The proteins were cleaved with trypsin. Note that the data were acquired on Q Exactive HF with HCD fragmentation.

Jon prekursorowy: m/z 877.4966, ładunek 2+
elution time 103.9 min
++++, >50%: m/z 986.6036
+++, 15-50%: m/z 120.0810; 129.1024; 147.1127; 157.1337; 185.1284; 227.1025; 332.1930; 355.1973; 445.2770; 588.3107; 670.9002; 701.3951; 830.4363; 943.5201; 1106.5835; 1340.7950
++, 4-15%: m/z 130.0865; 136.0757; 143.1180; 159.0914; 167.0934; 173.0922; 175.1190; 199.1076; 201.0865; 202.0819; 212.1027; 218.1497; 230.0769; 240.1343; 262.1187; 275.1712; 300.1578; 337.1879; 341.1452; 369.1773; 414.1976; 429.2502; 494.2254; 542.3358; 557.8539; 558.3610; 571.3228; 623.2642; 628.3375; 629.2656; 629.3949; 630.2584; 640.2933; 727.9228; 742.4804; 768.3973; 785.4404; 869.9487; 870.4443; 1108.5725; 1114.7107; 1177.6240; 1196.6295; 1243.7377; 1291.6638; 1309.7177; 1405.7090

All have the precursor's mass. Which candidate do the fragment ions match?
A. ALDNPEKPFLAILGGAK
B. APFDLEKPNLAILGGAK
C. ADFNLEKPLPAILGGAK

A, ALDNPEKPFLAILGGAK. A count of matched b and y ions gives 21 for A, 10 for B and 9 for C.

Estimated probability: 0.99
Assignments: y(1) +K = 147.11; y(2) +A = 218.15; y(3) +G = 275.17; y(4) +G = 332.19; y(5) +L = 445.28; y(6) +I = 558.36; y(7) +A = 629.39; y(8) +L = 742.48; y(10) +PF = 986.60; y(11)^2 +K = 557.85; y(12) +E = 1243.74; y(13) +P = 1340.80; y(13)^2 = 670.90; y(14)^2 +N = 727.92; y(15)^2 +D = 785.44; b(2) +AL = 185.13; b(3) +D = 300.16; b(4) +N = 414.20; b(6) +PE = 640.29; b(11) = 1196.63; b(12) +I = 1309.72; y(1)-H2O = 129.10; y(1)-NH3 = 130.09; b(5)-NH3 = 494.23; b(6)-NH3 = 623.26; b(10)-NH3 = 1108.57; a(2) = 157.13; internal PE-CO = 199.11; internal DN-CO = 202.08; internal NP = 212.10; internal PE = 227.10; internal DN = 230.08; internal PEK-H2O = 337.19; internal NPE = 341.15; internal PEK = 355.20; internal PFLA = 429.25; internal PFLAI = 542.34; imm. F = 120.08